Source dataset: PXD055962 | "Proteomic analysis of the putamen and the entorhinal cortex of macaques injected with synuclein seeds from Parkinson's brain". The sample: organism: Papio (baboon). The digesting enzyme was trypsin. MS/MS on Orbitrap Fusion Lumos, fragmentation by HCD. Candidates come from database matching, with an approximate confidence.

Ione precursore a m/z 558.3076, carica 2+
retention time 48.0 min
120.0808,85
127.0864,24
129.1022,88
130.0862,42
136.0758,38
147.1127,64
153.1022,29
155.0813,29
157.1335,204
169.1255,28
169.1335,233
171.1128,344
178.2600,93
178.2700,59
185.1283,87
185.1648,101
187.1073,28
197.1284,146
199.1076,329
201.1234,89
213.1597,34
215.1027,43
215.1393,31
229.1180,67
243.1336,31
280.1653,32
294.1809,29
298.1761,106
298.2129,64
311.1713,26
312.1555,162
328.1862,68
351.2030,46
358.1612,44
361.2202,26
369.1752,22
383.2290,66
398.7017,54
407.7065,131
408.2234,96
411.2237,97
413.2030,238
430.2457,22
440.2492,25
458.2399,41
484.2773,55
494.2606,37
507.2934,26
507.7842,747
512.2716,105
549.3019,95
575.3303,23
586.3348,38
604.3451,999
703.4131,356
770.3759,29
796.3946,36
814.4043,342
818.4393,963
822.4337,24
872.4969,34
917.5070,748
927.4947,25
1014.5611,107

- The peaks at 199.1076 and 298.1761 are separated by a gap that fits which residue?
  A difference of 99.0685 is observed; it matches valine (V), residue mass 99.0684.

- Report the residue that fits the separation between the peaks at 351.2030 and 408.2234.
  Taking the difference yields 57.0204, in agreement with glycine (G), residue mass 57.0215.

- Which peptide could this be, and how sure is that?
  {"TPVDVPVGGFK": "99%"}

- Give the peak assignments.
  y(6) 604.35
y(8) 818.44
y(9) 917.51
y(10)++ 507.78
y(7) 703.41
a(2) 171.11
b(2) 199.11
b(4) 413.20
PV-CO internal 169.13
PVD internal 312.16
PV internal 197.13
y(10) 1014.56
b(3) 298.18
b(5) 512.27
PVDV internal 411.22
y(4) 408.22
prec-H2O++ 549.30
y(1)-H2O 129.10
F immonium 120.08
y(1) 147.11
a(5) 484.28
y(3) 351.20
VD internal 215.10
y(1)-NH3 130.09
PVGGF internal 458.24
b(5)-H2O 494.26
b(3)-H2O 280.17
y(2) 294.18
VD-CO internal 187.11
PVGG internal 311.17
y(5) 507.29
b(9) 822.43